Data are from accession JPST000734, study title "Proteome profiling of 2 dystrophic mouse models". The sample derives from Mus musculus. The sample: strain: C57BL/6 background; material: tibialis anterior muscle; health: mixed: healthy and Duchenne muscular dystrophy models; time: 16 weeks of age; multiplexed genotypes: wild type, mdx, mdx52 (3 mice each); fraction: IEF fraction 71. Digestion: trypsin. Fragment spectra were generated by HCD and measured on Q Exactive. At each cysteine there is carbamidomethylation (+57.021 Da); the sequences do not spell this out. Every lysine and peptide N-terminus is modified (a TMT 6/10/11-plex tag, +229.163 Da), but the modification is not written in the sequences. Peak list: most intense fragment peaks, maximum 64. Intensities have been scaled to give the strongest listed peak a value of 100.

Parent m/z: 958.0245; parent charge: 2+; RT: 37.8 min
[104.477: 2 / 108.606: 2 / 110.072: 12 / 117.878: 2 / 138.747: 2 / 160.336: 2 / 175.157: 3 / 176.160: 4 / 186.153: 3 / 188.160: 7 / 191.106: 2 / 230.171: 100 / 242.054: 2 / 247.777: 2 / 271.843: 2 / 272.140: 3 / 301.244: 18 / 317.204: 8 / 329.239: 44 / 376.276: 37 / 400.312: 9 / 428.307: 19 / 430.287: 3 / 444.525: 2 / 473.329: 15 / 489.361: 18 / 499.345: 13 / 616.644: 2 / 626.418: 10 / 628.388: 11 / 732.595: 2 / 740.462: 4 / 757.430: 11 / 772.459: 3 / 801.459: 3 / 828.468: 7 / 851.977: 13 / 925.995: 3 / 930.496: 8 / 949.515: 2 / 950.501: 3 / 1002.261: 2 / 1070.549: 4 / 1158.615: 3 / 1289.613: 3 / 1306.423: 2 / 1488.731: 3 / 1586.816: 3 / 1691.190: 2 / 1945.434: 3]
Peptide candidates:
#1 VVAEEAW[Dioxidation]ENHLK	85%
Chemical formula: C80[13C]8H137N19[15N]2O26
Mass error: +4.8 ppm
Order not shown by the fragments: W7-E8
Fragment assignments: cleaved tag 230.171, b1 329.239, y1 376.276, b2 428.307, a1 301.244, y2 489.361, b3 499.345, H immonium 110.072, b4 628.388, b5 757.430, y3 626.418, a2 400.312, b6 828.468, y4 740.462, y6-NH3 1070.549, b9 1289.613, y11 1586.816, y7 1158.615, parent-NH3 2+ 949.515